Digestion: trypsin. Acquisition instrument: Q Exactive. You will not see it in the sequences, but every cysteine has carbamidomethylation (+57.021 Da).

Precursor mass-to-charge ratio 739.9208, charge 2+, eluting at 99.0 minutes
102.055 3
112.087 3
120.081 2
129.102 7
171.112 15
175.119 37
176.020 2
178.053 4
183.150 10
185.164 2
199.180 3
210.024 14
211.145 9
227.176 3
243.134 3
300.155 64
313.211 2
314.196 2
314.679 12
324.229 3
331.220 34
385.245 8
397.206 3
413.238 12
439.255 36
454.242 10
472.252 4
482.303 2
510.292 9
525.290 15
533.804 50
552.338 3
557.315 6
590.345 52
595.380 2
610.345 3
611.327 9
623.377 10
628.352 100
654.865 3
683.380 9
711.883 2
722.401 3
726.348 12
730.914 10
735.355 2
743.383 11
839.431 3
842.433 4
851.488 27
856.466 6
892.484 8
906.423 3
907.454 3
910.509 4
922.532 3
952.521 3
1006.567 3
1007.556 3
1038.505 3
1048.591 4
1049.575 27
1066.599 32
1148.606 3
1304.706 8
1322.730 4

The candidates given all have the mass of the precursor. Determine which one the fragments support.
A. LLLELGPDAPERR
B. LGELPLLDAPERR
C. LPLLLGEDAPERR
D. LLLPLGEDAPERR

B, i.e. LGELPLLDAPERR. Matched b and y ions: 11 for A, 20 for B, 12 for C and 11 for D.

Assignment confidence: almost certain, 99%
Peak assignments: {"y5": 628.352, "b3": 300.155, "y10^2": 590.345, "y9^2": 533.804, "y1": 175.119, "internal-PLLD": 439.255, "y2": 331.220, "y9": 1066.599, "b8": 851.488, "y9-17": 1049.575, "b2": 171.112, "y9-17^2": 525.290, "b4": 413.238, "y6-17": 726.348, "y6": 743.383, "internal-APER": 454.242, "b6": 623.377, "precursor-18^2": 730.914, "internal-LP-28": 183.150, "y5-17": 611.327, "y12^2": 683.380, "internal-LP": 211.145, "b5": 510.292, "b12": 1304.706, "a4": 385.245, "y4": 557.315, "y7": 856.466, "y9-18": 1048.591, "internal-LL": 227.176, "y11^2": 654.865, "b11": 1148.606, "internal-LL-28": 199.180, "Imm-E": 102.055, "y8-17": 952.521, "Imm-R-17": 112.087, "internal-LPL": 324.229, "internal-EL": 243.134, "y5-18": 610.345, "y7-17": 839.431, "internal-GELP": 397.206, "b9": 922.532, "a6": 595.380, "y2-17": 314.196, "y2-18": 313.211}